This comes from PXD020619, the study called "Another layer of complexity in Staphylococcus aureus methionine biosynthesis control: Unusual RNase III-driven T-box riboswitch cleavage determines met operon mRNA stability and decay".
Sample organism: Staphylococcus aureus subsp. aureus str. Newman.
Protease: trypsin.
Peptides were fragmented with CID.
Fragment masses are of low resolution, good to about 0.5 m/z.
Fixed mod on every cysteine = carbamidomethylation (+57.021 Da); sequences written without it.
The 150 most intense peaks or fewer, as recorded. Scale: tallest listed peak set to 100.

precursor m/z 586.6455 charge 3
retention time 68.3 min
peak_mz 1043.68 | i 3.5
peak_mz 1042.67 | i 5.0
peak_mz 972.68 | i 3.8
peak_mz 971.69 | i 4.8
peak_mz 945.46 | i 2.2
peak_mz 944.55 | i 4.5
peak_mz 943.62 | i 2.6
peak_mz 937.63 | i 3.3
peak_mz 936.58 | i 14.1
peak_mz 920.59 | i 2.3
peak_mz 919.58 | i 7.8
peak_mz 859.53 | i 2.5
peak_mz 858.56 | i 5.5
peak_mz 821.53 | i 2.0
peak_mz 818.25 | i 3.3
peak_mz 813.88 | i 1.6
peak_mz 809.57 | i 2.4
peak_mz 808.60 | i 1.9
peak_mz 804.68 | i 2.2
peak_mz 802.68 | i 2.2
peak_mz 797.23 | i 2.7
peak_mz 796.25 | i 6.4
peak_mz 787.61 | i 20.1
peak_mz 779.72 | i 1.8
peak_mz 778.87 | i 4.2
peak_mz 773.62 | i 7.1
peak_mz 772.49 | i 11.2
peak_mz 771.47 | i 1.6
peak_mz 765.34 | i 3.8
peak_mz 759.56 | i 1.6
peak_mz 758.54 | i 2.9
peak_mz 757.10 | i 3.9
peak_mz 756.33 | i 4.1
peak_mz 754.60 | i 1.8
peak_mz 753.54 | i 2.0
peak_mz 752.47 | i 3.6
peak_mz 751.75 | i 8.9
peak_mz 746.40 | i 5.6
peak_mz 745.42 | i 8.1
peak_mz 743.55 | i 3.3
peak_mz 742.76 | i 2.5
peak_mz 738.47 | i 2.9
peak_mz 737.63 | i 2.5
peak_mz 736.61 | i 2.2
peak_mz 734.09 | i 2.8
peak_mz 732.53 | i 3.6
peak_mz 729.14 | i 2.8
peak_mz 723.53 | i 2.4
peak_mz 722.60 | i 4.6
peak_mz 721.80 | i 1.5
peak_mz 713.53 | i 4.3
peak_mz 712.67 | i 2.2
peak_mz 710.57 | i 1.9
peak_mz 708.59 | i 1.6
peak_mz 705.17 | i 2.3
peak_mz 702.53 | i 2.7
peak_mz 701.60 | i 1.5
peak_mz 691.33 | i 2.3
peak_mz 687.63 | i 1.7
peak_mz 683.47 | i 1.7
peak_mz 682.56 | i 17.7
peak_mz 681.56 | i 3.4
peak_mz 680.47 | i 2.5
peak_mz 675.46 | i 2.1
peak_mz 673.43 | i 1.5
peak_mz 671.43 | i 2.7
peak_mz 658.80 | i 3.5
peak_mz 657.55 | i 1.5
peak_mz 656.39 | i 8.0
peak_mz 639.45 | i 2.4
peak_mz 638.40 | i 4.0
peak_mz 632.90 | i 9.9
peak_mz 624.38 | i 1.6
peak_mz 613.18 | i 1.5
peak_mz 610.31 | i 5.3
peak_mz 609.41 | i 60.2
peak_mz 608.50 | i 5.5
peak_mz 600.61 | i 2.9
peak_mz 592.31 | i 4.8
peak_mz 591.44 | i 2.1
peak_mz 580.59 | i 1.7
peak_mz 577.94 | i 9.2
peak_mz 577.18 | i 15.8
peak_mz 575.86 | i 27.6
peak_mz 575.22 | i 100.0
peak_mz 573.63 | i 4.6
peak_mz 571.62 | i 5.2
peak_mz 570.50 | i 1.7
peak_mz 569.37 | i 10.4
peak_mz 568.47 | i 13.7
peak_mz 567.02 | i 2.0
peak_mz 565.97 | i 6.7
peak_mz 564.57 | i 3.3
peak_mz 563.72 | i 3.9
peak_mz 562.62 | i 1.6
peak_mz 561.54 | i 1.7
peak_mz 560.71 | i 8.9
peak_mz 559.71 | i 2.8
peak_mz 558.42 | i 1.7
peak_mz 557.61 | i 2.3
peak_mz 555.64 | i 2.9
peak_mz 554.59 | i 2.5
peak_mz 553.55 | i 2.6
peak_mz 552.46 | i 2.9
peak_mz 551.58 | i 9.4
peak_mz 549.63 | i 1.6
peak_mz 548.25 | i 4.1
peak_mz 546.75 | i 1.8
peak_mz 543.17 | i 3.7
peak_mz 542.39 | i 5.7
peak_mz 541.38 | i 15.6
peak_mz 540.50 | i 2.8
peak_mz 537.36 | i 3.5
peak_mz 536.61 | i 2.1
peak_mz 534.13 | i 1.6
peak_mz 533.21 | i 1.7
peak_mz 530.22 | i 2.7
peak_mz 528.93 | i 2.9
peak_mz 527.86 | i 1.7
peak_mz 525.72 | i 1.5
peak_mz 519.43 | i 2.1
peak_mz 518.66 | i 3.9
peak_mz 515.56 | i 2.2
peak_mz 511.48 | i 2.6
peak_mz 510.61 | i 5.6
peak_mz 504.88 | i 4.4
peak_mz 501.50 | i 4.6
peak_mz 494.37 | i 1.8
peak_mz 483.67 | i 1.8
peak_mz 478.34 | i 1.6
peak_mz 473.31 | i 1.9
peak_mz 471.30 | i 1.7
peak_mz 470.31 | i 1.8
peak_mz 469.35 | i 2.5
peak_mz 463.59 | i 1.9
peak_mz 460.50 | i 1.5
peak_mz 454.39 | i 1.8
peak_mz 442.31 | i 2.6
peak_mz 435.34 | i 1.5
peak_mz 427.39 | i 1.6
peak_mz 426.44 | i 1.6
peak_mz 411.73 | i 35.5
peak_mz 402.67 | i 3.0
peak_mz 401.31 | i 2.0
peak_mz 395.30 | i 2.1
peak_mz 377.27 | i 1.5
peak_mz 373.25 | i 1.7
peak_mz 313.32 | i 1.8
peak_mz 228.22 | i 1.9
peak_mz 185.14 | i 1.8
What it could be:
1. NNR(+10)VDIVDR(+10)DVWAR(+10): 0.99
Calculated monoisotopic mass: 1756.9111 Da | Precursor error: +2.0 ppm | Explained intensity: 34% | Backbone bonds with an ion: 9 of 13 | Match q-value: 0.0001 | Protein match: Ferrichrome ABC transporter lipoprotein (NWMN_2078, A0A0H3K9U6) | Protein positions: 291-304 | Measured neutral mass: 1756.915 Da
Fragment assignments:
- y3+, 442.31
- y4+, 541.38
- y5+, 656.39
- y9++, 575.22
- y10++, 632.90
- y11++, 682.56
- b3+, 395.30
- b8+, 936.58
- b12++, 751.75
- b13++, 787.61
- b5+ or b10++, 609.41
- y4+ isotope, 542.39
- y5+ isotope, 657.55